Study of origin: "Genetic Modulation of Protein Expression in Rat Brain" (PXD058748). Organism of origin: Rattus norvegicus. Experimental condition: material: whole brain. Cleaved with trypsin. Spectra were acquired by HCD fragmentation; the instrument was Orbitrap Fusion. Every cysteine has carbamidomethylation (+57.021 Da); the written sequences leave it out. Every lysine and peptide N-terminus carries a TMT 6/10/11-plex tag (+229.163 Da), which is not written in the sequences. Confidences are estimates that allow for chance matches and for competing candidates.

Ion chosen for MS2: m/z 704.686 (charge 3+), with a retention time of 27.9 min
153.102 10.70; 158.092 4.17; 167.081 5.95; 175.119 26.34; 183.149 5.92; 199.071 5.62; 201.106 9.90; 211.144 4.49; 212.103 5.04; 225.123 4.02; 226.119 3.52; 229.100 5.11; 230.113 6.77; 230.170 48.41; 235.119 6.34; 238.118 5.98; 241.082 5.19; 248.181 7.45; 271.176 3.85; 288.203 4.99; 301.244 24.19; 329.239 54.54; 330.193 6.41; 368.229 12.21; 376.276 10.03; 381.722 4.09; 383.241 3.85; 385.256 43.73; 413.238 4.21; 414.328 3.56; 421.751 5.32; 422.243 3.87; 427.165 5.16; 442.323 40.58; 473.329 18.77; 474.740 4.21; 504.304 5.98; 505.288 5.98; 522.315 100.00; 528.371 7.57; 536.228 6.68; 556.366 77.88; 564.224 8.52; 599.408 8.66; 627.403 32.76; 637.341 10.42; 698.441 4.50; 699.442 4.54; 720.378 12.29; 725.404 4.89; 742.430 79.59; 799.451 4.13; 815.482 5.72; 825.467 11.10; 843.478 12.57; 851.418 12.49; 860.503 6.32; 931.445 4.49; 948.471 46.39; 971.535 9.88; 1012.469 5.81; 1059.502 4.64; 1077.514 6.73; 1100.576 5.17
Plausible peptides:
1. VLNADTQEPM(ox)MDHPLR (65%)
2. VLNADTQEPMM(ox)DHPLR (35%)
Organism: Rattus norvegicus
Neutral mass: 2111.036 Da
Peak labels, taking the likeliest candidate: 522.315 = y4+, 742.430 = b5+, 556.366 = b3+, 329.239 = b1+, 230.170 = cleaved tag, 948.471 = y8-CH4SO+, 385.256 = y3+, 442.323 = b2+, 627.403 = b4+, 175.119 = y1+, 301.244 = a1+, 843.478 = b6+, 851.418 = y7-CH4SO+, 368.229 = y3-NH3+, 825.467 = b6-H2O+, 637.341 = y5+, 971.535 = b7+, 599.408 = a4+, 528.371 = a3+, 230.113 = TQ internal, 1077.514 = y9-CH4SO+, 235.119 = HP internal, 504.304 = y4-H2O+, 505.288 = y4-NH3+, 183.149 = PL-CO internal, 1012.469 = y8+, 815.482 = a6+, 1100.576 = b8+, 212.103 = TQ-H2O internal, 288.203 = y2+, 725.404 = b5-NH3+, 211.144 = PL internal, 158.092 = y1-NH3+, 271.176 = y2-NH3+, 414.328 = a2+